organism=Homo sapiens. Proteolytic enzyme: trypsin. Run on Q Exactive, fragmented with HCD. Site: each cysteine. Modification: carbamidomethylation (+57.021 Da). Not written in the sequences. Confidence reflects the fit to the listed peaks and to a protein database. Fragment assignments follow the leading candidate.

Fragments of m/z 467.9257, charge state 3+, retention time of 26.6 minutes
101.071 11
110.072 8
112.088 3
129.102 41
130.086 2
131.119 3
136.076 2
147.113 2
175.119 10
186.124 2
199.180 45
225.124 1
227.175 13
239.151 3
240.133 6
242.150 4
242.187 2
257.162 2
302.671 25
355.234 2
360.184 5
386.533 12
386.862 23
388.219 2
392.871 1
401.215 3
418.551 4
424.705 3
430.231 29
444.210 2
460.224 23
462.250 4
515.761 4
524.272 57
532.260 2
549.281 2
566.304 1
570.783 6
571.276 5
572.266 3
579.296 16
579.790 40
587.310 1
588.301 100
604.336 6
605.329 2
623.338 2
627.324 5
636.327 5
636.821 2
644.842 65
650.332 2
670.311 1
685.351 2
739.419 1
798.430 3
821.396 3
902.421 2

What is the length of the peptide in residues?
11 amino acid residues.

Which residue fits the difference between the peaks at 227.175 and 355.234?
The separation is 128.059, consistent with glutamine (Q) at residue mass 128.059.

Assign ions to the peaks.
175.119 = y(1), 604.336 = y(4), 302.671 = y(4)++, 360.184 = y(5)++, 424.705 = y(6)++, 460.224 = y(7)++, 524.272 = y(8)++, 588.301 = y(9)++, 644.842 = y(10)++, 430.231 = y(10)+++, 227.175 = b(2), 355.234 = b(3), 798.430 = b(7), 587.310 = y(4)-NH3, 902.421 = y(7)-NH3, 515.761 = y(8)-NH3++, 579.296 = y(9)-H2O++, 579.790 = y(9)-NH3++, 636.327 = y(10)-NH3++, 605.329 = b(10)-H2O++, 199.180 = a(2), 462.250 = precursor-NH3+++, 242.150 = int(LQ), 257.162 = int(QK), 444.210 = int(KAED), 101.071 = imm(Q), 112.088 = imm(R-NH3)

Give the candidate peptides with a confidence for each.
1. ILQKAEDLCRR (almost certain, 99%)